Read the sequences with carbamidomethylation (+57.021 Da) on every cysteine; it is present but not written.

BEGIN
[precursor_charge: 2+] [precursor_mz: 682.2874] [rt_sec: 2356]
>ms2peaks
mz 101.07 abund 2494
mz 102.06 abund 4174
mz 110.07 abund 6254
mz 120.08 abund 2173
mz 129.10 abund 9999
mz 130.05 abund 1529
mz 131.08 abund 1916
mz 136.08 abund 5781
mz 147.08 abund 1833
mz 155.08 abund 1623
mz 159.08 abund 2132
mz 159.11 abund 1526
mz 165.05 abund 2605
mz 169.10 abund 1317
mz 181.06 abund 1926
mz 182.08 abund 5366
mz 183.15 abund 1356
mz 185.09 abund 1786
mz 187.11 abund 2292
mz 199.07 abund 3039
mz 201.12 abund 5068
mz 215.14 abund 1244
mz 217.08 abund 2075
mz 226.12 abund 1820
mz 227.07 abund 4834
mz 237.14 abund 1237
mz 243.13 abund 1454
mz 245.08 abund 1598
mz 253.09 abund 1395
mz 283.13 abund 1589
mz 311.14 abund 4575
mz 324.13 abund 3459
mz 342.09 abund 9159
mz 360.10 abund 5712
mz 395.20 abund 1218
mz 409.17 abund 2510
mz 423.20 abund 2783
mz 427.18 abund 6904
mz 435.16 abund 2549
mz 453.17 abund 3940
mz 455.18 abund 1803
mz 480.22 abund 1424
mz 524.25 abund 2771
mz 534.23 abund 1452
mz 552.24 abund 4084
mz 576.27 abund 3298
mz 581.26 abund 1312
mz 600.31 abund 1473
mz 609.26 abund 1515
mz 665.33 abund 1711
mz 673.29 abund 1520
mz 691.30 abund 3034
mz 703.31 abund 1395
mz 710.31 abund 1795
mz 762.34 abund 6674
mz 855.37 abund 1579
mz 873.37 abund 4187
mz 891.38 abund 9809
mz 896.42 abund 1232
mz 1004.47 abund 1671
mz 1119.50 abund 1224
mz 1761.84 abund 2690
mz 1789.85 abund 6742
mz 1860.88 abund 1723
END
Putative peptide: EDDIEADHVGTY (0.99)
Intensity explained: 51%
Protein match: H-2 class II histocompatibility antigen, A-B alpha chain (H2-Aa, P14434)
Protein positions: 24-35
Order not fixed by the main ion series: E1-D2, H8-G10
What each peak is:
182.08: y1
283.13: y2
576.27: y5
691.30: y6
762.34: y7
891.38: y8
1004.47: y9
1119.50: y10
245.08: b2
360.10: b3
873.37: y8-H2O
227.07: b2-H2O
342.09: b3-H2O
455.18: b4-H2O
102.06: a1
217.08: a2
131.08: internal GT-CO
159.08: internal GT
215.14: internal IE-CO
237.14: internal HV
243.13: internal IE
253.09: internal DH
324.13: internal ADH
395.20: internal HVGT
423.20: internal ADHV
453.17: internal EADH
110.07: immonium H
136.08: immonium Y

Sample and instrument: In terms of species, the sample is from Mus musculus. Undigested sample; no protease applied. Tandem mass spectra were obtained on Q Exactive.